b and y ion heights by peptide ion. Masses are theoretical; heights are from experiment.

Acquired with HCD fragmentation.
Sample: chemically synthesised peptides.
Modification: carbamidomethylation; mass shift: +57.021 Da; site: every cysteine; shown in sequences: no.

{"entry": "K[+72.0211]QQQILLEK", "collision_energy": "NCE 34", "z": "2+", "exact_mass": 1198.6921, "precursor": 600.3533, "x": [147.113,276.155,329.182,389.239,457.241,502.324,585.299,615.408,698.383,743.466,811.467,871.525,999.583], "intensity": [87,80,85,69,20,68,34,38,33,30,15,100,42], "label": ["y1","y2","b2","y3","b3","y4","b4","y5","b5","y6","b6","y7","y8"]}

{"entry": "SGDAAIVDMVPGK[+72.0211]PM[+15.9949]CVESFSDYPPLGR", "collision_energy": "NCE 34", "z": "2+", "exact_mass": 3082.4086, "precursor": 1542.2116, "x": [175.119,232.140,260.088,331.125,402.162,442.277,515.246,539.330,614.314,702.393,729.341,860.382,1138.553], "intensity": [17,11,17,18,84,12,59,98,16,100,41,16,20], "label": ["y1","y2","b3","b4","b5","y4","b6","y5","b7","y6","b8","b9","y10"]}

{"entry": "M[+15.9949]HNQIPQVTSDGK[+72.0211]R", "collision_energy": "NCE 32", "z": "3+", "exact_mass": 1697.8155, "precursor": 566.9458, "x": [175.119,200.076,264.105,285.102,317.661,320.647,368.185,369.174,375.235,399.145,417.719,432.257,433.203,482.737,527.203,530.275,547.283,634.315,640.287,735.363,737.340,776.397,834.432,865.398,962.490,1059.543,1152.547,1172.627], "intensity": [59,1,4,17,5,5,3,6,4,14,7,33,6,3,58,40,23,53,92,100,10,14,55,22,6,15,1,1], "label": ["y1","b3 2+","b4 2+","b2","y5 2+","b5 2+","y6 2+","b6 2+","y2","b3","y7 2+","y3","b7 2+","b8 2+","b4","y9 2+","y4","y5","b5","y6","b6","y13 2+","y7","b7","y8","y9","b10","y10"]}